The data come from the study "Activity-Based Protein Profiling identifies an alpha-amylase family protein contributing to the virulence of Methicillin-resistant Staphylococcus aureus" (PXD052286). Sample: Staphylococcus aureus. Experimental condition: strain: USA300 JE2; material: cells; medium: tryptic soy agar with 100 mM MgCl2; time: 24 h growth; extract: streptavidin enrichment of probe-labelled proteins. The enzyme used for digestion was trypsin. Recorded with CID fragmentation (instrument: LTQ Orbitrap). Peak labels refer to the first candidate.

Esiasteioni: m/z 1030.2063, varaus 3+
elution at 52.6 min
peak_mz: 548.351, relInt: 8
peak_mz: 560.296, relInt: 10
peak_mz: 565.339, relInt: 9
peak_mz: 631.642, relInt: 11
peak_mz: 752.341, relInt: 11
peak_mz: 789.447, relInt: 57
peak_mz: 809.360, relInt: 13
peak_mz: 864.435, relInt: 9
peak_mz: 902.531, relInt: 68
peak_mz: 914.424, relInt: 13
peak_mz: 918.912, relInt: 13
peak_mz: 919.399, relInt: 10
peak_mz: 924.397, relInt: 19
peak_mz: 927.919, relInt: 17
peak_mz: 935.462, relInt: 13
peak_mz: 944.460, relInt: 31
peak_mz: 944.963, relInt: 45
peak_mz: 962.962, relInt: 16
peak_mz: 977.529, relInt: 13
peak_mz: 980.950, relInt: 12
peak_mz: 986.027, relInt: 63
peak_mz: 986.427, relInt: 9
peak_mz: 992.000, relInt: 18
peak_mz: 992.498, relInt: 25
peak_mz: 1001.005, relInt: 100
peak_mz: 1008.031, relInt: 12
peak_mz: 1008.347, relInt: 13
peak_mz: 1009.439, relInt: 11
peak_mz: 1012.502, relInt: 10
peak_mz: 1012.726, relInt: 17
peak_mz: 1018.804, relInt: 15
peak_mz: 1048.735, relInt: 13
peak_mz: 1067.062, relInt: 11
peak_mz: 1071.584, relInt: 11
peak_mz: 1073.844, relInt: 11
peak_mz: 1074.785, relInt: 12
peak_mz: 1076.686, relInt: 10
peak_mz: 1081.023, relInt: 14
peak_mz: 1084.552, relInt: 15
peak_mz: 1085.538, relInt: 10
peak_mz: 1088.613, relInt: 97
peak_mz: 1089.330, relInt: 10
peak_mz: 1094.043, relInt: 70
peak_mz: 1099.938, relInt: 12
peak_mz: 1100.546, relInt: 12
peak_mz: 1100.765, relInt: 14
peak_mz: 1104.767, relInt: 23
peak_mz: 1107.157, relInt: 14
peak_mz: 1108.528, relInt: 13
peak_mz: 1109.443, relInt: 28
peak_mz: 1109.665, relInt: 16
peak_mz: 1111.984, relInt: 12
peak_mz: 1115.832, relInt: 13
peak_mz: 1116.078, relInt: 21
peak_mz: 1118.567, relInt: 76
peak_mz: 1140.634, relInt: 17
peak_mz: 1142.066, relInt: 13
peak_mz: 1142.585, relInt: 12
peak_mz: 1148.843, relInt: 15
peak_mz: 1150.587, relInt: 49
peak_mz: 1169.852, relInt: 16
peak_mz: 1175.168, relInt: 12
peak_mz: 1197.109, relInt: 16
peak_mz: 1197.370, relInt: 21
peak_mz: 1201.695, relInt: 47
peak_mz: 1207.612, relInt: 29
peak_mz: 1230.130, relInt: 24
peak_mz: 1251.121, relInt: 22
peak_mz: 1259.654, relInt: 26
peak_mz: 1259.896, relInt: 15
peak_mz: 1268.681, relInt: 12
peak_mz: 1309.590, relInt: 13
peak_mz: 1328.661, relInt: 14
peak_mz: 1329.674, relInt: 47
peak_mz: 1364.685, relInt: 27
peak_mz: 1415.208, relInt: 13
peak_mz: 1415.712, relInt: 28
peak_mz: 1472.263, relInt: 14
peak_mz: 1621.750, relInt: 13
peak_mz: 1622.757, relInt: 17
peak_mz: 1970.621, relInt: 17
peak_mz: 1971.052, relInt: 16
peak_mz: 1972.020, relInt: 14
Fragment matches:
789.447: y8
902.531: y9 +I
1088.613: y10 +W
1201.695: y11 +L
1971.052: y18
986.027: y18^2+
1140.634: y21^2+ +PLV
809.360: b8
1118.567: b11 +PLV
944.460: b18^2+
1001.005: b19^2+ +L
1094.043: b20^2+ +W
1150.587: b21^2+ +I
1207.612: b22^2+ +N
1251.121: b23^2+ +S
1364.685: b26^2+ +GVA
1415.208: b27^2+ +T
1071.584: y10-NH3
1100.546: b11-H2O
935.462: b18-H2O^2+
992.000: b19-H2O^2+
565.339: internal PSAPLV
944.963: b18^2+ 13C
992.498: b19-H2O^2+ 13C
1415.712: b27^2+ 13C
Best hit: GHMVEPSAPLVPIDDDTLLWINSGVATLK [high]
Chemical formula: C139H222N34O43S
Monoisotopic mass: 3087.5951 Da
Precursor error: +0.6 ppm
Explained intensity: 53%
Source protein: Alanine--tRNA ligase (alaS, P67010)
Neutral mass: 3087.597 Da